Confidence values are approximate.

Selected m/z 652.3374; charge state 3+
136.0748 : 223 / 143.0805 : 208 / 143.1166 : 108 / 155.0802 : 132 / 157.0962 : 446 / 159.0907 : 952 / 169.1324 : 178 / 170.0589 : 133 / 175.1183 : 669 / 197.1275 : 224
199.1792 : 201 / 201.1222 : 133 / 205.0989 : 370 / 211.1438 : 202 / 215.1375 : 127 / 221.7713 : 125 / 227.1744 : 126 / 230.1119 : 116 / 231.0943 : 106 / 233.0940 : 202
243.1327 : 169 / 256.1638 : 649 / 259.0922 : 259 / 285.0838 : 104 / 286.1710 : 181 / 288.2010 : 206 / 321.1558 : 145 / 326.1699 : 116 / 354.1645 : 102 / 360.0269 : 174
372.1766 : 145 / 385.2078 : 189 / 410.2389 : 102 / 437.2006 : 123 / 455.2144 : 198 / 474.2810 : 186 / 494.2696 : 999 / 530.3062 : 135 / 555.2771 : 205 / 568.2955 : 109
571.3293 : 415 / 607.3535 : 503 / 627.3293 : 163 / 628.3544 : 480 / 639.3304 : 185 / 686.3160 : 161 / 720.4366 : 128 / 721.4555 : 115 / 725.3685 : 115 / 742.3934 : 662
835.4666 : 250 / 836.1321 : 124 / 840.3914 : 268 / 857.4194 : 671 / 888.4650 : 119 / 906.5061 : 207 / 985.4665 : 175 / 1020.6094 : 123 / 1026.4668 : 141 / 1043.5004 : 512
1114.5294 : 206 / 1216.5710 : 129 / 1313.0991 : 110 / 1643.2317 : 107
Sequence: AALIEELTAWDNGPWLR [99%]
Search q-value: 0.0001
Taxon: Nitrospira moscoviensis
Stretches of unproven order: I4-E6, L7-T8
Fragment ions:
136.0748 : 223 none / 143.0805 : 208 b2 / 143.1166 : 108 none / 155.0802 : 132 internal GP / 157.0962 : 446 none / 159.0907 : 952 imm. W / 169.1324 : 178 none / 170.0589 : 133 none / 175.1183 : 669 y1 / 197.1275 : 224 internal LT-H2O
199.1792 : 201 internal LI-CO / 201.1222 : 133 none / 205.0989 : 370 none / 211.1438 : 202 none / 215.1375 : 127 internal LT / 221.7713 : 125 none / 227.1744 : 126 internal LI / 230.1119 : 116 none / 231.0943 : 106 internal EE-CO / 233.0940 : 202 none
243.1327 : 169 internal IE / 256.1638 : 649 b3 / 259.0922 : 259 internal EE / 285.0838 : 104 none / 286.1710 : 181 y4^2 / 288.2010 : 206 y2 / 321.1558 : 145 none / 326.1699 : 116 none / 354.1645 : 102 internal IEE-H2O / 360.0269 : 174 none
372.1766 : 145 internal IEE / 385.2078 : 189 none / 410.2389 : 102 none / 437.2006 : 123 none / 455.2144 : 198 none / 474.2810 : 186 y3 / 494.2696 : 999 none / 530.3062 : 135 none / 555.2771 : 205 none / 568.2955 : 109 none
571.3293 : 415 y4 / 607.3535 : 503 none / 627.3293 : 163 b6 / 628.3544 : 480 y5 / 639.3304 : 185 none / 686.3160 : 161 none / 720.4366 : 128 none / 721.4555 : 115 none / 725.3685 : 115 y6-NH3 / 742.3934 : 662 y6
835.4666 : 250 none / 836.1321 : 124 none / 840.3914 : 268 y7-NH3 / 857.4194 : 671 y7 / 888.4650 : 119 none / 906.5061 : 207 none / 985.4665 : 175 none / 1020.6094 : 123 none / 1026.4668 : 141 y8-NH3 / 1043.5004 : 512 y8
1114.5294 : 206 y9 / 1216.5710 : 129 none / 1313.0991 : 110 none / 1643.2317 : 107 none

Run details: Source species: Nitrospira moscoviensis. Sample details: run type: fraction series; strain: M-1; genome: NZ_CP011801.1; material: cells; medium: NOB mineral salts medium with nitrite; setting: membrane bioreactor, steady state; extract: soluble protein fraction, high pH reversed-phase fractionated; fraction: high pH fraction 7. The digesting enzyme was trypsin. The instrument used was Q Exactive.